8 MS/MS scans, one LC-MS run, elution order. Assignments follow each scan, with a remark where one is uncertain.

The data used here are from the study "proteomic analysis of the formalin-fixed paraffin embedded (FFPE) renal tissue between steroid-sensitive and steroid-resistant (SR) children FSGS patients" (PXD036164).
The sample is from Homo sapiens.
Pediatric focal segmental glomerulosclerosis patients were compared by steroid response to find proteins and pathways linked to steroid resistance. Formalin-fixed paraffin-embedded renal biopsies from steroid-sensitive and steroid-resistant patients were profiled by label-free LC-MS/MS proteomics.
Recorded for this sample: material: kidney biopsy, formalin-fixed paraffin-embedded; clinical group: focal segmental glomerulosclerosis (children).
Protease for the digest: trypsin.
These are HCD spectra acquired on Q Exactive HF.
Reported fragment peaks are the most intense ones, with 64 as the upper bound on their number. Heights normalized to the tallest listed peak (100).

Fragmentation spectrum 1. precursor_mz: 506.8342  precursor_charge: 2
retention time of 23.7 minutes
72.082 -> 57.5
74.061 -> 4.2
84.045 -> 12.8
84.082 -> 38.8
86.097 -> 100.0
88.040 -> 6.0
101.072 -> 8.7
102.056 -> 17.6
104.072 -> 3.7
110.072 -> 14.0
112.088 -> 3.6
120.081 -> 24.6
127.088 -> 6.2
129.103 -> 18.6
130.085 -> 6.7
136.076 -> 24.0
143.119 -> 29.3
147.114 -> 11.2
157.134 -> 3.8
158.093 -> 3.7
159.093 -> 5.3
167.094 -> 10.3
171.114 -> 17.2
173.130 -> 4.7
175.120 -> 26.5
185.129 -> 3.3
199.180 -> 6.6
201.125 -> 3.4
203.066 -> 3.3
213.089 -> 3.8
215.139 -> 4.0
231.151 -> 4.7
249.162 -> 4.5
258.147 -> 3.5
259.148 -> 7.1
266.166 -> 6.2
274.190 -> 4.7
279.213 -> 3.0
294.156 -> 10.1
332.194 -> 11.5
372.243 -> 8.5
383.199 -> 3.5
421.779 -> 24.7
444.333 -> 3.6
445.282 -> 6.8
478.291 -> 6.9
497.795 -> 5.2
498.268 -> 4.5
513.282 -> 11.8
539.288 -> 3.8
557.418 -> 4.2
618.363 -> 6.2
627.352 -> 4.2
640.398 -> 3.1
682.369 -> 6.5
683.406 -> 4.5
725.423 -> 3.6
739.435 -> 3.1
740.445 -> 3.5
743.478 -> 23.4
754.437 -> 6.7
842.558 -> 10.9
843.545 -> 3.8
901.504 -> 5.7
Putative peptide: GLVGEIIK[+28.0313]R
ID confidence: probable, 90%
Modified residues: dimethylation on K8 | Cleavages seen: 5 of 8 | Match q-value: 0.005 | Residues the ladder does not order: G1-L2, G4-E5, I7-K8
Identified fragments:
175.120  y1
444.333  y3
557.418  y4
279.213  y4++
743.478  y6
372.243  y6++
842.558  y7
421.779  y7++
171.114  b2
158.093  y1-NH3
143.119  a2
72.082  Imm-V
84.045  Imm-E-H2O
86.097  Imm-L/I
102.056  Imm-E
112.088  Imm-R-NH3

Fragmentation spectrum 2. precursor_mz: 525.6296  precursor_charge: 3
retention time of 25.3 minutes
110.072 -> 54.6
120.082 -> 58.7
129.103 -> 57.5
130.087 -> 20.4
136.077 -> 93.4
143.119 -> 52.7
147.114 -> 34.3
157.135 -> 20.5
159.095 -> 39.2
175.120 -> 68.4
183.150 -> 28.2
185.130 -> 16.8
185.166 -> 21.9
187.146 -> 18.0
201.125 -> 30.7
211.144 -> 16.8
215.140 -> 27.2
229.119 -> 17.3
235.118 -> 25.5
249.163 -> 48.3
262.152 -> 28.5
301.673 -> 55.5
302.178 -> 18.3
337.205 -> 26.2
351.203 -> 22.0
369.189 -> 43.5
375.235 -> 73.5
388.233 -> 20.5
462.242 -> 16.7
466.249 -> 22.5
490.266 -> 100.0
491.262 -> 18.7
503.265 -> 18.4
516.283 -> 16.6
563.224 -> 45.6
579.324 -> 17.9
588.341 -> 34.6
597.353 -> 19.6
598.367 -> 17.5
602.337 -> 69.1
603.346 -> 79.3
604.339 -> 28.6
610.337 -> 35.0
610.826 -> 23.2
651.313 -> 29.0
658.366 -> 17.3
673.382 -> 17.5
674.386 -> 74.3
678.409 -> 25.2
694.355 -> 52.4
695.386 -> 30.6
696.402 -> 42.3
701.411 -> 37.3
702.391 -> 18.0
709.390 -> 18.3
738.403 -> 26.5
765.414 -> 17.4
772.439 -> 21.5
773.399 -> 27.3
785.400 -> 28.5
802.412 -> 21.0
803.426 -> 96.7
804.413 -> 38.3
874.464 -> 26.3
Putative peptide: VNK[+14.0157]VM[+15.9949]VAEALDISR
ID confidence: probable, 85%
Modified residues: methylation on K3 and oxidation on M5 | Cleavages seen: 10 of 13 | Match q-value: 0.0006 | Species: Homo sapiens | Residues the ladder does not order: N2-M5
Identified fragments:
175.120  y1
262.152  y2
375.235  y3
490.266  y4
603.346  y5
302.178  y5++
674.386  y6
803.426  y7
874.464  y8
738.403  y13++
602.337  b5
301.673  b5++
701.411  b6
351.203  b6++
772.439  b7
503.265  int NK[+14.0157]VM[+15.9949]

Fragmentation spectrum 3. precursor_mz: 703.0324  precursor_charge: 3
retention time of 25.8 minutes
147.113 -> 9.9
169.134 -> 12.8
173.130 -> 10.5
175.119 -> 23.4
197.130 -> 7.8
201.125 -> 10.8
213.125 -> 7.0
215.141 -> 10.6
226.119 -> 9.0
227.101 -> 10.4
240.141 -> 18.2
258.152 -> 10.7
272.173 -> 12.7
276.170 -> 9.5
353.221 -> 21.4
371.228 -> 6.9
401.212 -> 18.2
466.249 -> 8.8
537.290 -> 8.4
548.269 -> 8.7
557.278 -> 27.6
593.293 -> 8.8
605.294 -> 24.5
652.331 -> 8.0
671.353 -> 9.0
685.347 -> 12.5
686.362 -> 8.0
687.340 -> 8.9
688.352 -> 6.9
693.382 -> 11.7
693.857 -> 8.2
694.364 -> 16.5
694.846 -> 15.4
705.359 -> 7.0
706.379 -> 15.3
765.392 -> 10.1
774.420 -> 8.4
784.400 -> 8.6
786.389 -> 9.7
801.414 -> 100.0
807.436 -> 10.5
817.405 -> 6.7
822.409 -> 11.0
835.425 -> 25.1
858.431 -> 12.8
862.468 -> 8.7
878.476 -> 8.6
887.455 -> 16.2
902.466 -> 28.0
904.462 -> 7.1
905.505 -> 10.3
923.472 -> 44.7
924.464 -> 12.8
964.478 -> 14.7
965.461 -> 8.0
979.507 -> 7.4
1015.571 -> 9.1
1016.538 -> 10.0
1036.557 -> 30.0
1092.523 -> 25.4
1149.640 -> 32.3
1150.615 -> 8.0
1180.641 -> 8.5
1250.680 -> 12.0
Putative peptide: AYK[+14.0157]SELEEQLTPVAEETR
ID confidence: likely, 65%
Runners-up: AYKSE[+14.0157]LEEQLTPVAEETR (unlikely, 20%)
Species: Homo sapiens
Identified fragments for the first candidate:
175.119  y1
276.170  y2
605.294  y5
801.414  y7
401.212  y7++
902.466  y8
822.409  y14++
593.293  b5
706.379  b6
835.425  b7
964.478  b8
1092.523  b9
258.152  y2-H2O
686.362  y6-H2O
687.340  y6-NH3
784.400  y7-NH3
817.405  b7-H2O
693.857  b12-NH3++

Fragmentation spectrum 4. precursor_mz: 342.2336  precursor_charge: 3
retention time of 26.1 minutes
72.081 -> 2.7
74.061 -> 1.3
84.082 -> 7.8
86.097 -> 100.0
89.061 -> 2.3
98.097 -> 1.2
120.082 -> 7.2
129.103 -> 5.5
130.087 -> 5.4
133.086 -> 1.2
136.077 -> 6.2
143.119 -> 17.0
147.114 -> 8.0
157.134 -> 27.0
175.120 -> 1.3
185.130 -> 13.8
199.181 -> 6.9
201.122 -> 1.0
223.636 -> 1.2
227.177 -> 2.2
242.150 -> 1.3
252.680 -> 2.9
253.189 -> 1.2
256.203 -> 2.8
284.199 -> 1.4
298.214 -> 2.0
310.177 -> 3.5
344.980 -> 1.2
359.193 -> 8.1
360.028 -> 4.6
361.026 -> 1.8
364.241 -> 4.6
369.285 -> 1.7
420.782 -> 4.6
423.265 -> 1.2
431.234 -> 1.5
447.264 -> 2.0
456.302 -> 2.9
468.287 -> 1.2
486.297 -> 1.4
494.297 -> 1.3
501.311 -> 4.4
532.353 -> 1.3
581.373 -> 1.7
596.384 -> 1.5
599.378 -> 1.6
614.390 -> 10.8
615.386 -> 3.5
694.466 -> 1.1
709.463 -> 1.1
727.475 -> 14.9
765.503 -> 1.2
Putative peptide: IALLLK[+14.0157]PDK
ID confidence: probable, 90%
Modified residues: methylation on K6 | Cleavages seen: 7 of 8 | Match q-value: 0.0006 | Species: Homo sapiens | Residues the ladder does not order: P7-D8
Identified fragments:
147.114  y1
74.061  y1++
359.193  y3
501.311  y4
614.390  y5
727.475  y6
364.241  y6++
420.782  y7++
456.302  y8++
185.130  b2
298.214  b3
129.103  y1-H2O
130.087  y1-NH3
242.150  y4-H2O++
596.384  y5-H2O
709.463  y6-H2O
157.134  a2
199.181  int LL-CO
227.177  int LL
256.203  int LK[+14.0157]
369.285  int LLK[+14.0157]
468.287  int LK[+14.0157]PD
84.082  Imm-K-NH3
86.097  Imm-L/I

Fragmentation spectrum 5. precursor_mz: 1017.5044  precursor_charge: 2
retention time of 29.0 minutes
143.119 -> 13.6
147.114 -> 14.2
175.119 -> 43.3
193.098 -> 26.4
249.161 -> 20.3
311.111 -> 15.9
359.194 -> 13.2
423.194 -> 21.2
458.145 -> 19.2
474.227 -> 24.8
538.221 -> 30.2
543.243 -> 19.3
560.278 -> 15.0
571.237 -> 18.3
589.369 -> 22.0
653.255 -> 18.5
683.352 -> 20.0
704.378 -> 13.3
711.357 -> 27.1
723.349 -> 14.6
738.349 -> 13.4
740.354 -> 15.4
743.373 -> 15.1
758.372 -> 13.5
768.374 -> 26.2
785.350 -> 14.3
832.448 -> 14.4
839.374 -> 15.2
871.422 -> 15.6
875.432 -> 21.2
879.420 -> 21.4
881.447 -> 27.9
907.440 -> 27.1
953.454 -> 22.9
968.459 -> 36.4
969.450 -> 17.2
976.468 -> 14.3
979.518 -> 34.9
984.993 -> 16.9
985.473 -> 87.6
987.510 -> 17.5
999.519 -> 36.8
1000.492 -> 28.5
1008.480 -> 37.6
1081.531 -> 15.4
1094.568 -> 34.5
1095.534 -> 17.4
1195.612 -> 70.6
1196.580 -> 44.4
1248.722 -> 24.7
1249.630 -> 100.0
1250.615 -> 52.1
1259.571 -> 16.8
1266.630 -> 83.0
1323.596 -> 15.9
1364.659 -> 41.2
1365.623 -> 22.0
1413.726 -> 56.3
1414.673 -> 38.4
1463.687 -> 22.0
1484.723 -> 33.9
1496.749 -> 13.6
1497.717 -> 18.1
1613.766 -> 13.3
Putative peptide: LYGSEAFATDFQDSAAAK[+14.0157]K
ID confidence: likely, 80%
Identified fragments:
147.114  y1
589.369  y6
832.448  y8
979.518  y9
1094.568  y10
1195.612  y11
1266.630  y12
1413.726  y13
1484.723  y14
1613.766  y15
879.420  y17++
1249.630  y12-NH3
249.161  a2
1008.480  precursor-H2O++

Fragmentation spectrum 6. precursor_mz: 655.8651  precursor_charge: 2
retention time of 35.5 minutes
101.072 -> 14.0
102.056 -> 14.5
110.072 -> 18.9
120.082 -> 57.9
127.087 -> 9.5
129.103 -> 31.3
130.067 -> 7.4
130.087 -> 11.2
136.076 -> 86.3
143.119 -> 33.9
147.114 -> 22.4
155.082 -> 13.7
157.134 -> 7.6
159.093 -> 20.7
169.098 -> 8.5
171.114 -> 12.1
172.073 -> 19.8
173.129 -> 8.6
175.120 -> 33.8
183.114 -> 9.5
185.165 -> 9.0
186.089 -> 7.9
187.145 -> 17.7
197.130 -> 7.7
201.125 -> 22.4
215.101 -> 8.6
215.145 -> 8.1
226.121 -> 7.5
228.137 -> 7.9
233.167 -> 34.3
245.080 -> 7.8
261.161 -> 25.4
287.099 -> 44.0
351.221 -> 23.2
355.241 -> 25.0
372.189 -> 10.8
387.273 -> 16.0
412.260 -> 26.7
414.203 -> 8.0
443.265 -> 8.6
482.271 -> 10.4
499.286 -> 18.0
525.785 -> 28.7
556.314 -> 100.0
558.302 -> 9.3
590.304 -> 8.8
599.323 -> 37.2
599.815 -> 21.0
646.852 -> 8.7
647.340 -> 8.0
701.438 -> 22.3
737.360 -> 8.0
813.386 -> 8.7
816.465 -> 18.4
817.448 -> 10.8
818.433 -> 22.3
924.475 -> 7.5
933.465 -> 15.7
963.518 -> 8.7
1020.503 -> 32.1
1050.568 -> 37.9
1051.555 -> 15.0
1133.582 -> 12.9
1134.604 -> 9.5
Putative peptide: IFSFDGK[+14.0157]DVLR
ID confidence: likely, 70%
Runners-up: IFSFDGKD[+14.0157]VLR (unlikely, 20%)
Species: Homo sapiens
Identified fragments for the first candidate:
175.120  y1
387.273  y3
701.438  y6
351.221  y6++
816.465  y7
963.518  y8
482.271  y8++
1050.568  y9
525.785  y9++
599.323  y10++
261.161  b2
590.304  y10-H2O++
233.167  a2
646.852  precursor-H2O++
647.340  precursor-NH3++
120.082  Imm-F

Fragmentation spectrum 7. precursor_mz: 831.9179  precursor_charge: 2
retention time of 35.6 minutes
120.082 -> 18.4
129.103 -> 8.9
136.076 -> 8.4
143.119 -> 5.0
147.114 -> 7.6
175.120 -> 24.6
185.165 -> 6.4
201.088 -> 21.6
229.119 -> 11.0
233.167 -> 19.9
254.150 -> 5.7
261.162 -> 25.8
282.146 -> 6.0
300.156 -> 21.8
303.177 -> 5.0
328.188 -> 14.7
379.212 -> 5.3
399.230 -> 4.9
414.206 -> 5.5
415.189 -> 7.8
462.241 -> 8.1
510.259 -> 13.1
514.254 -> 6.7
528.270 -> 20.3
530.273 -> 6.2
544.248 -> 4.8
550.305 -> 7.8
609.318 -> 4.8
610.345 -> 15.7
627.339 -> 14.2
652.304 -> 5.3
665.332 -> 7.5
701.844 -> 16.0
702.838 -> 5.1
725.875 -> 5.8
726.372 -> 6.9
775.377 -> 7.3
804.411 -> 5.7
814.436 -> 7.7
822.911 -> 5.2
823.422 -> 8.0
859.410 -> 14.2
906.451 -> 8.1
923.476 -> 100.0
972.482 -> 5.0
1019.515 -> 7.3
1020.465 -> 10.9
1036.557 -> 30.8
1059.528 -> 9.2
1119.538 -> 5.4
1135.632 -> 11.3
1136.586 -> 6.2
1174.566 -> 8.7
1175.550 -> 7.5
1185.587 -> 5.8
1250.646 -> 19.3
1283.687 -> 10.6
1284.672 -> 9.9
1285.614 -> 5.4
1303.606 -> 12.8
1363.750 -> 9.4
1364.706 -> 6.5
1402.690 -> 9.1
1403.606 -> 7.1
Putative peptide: LFVEDSIH[+57.0215]DEFVR
ID confidence: likely, 75%
Identified fragments:
175.120  y1
550.305  y4
665.332  y5
859.410  y6
972.482  y7
1059.528  y8
530.273  y8++
1174.566  y9
1303.606  y10
652.304  y10++
1402.690  y11
701.844  y11++
775.377  y12++
261.162  b2
804.411  b7
1285.614  y10-H2O
233.167  a2
822.911  precursor-H2O++
120.082  Imm-F

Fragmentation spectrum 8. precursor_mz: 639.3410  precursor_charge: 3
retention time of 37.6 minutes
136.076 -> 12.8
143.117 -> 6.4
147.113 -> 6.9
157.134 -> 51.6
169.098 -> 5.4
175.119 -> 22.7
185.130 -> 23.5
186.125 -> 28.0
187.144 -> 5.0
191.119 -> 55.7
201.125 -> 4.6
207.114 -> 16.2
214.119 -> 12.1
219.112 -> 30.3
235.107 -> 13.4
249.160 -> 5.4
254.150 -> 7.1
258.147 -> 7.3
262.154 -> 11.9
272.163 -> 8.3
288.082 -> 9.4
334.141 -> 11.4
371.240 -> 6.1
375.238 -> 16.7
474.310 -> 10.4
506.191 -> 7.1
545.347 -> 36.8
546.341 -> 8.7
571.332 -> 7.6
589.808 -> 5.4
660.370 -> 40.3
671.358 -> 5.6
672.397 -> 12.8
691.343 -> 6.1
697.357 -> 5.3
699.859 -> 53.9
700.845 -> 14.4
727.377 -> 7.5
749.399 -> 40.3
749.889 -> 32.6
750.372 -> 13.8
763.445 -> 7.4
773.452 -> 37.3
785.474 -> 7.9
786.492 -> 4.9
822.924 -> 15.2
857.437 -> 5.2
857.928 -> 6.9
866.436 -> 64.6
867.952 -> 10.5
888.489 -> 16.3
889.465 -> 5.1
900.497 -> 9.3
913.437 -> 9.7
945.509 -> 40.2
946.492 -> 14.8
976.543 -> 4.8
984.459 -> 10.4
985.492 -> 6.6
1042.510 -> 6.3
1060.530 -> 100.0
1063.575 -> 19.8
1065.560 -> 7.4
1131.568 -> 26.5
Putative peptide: AISFVGSNK[+28.0313]AGEYIFER
ID confidence: likely, 80%
Identified fragments:
175.119  y1
727.377  y5
913.437  y7
984.459  y8
699.859  y12++
749.399  y13++
822.924  y14++
866.436  y15++
185.130  b2
272.163  b3
691.343  y12-NH3++
857.437  y15-H2O++
857.928  y15-NH3++
254.150  b3-H2O
157.134  a2
136.076  Imm-Y